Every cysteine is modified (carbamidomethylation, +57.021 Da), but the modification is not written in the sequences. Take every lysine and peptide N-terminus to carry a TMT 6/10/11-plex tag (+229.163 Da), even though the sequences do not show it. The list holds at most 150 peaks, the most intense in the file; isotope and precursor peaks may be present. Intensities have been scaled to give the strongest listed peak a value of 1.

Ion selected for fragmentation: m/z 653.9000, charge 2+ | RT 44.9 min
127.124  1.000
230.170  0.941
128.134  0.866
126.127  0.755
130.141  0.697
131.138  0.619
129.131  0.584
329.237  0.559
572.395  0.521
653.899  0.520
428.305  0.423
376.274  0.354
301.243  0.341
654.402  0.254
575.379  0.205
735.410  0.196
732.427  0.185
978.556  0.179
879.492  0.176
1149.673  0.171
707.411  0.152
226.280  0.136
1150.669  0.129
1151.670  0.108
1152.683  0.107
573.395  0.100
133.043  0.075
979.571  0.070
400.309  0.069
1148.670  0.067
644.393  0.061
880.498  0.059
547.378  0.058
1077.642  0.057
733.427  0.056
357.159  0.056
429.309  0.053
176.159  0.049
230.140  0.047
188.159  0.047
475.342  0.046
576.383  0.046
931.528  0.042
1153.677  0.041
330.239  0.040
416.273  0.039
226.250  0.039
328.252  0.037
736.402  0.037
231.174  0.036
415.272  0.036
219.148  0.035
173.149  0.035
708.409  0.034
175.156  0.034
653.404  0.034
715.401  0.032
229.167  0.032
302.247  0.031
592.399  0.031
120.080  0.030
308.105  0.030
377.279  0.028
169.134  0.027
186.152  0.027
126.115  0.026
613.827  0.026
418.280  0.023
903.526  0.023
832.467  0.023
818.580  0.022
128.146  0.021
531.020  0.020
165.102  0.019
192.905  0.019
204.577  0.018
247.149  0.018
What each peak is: y1+ +K = 376.274, y2+ +V = 475.342, y3+ +P = 572.395, y4+ +C = 732.427, y5+ +F = 879.492, y6+ +V = 978.556, b1+ +V = 329.237, b2+ +V = 428.305, b3+ +F = 575.379, b4+ +C = 735.410, b6+ +PV = 931.528, y4-NH3+ = 715.401, a1+ = 301.243, a2+ = 400.309, a3+ = 547.378, a4+ = 707.411, a6+ = 903.526, parent++ = 653.899, internal FC = 308.105, internal CPV = 357.159, Imm-F = 120.080, Imm-C(cam) = 133.043, cleaved tag = 230.170, tag reporter = 126.115, tag reporter = 126.127, tag reporter = 127.124, tag reporter = 128.134, tag reporter = 129.131, tag reporter = 130.141, tag reporter = 131.138, cleaved tag isotope = 231.174, a1+ isotope = 302.247, b1+ isotope = 330.239, y1+ isotope = 377.279, b2+ isotope = 429.309, y3+ isotope = 573.395, b3+ isotope = 576.383, parent++ isotope = 654.402, a4+ isotope = 708.409, y4+ isotope = 733.427, y5+ isotope = 880.498
Best match: VVFCPVK
Confidence: firm
PTMs: only the fixed ones
Monoisotopic mass: 1305.7885 Da
Precursor mass error: -2.3 ppm
Backbone bonds with an ion: 6 of 6
Source protein: SUMO-activating enzyme subunit 1 (SAE1, Q9UBE0)
Protein's organism: Homo sapiens
Residues whose order the peaks leave open: none

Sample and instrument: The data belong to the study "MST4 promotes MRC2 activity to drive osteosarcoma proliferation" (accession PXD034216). Organism of origin: Homo sapiens. The digest was prepared with trypsin. Acquired on Orbitrap Fusion with HCD.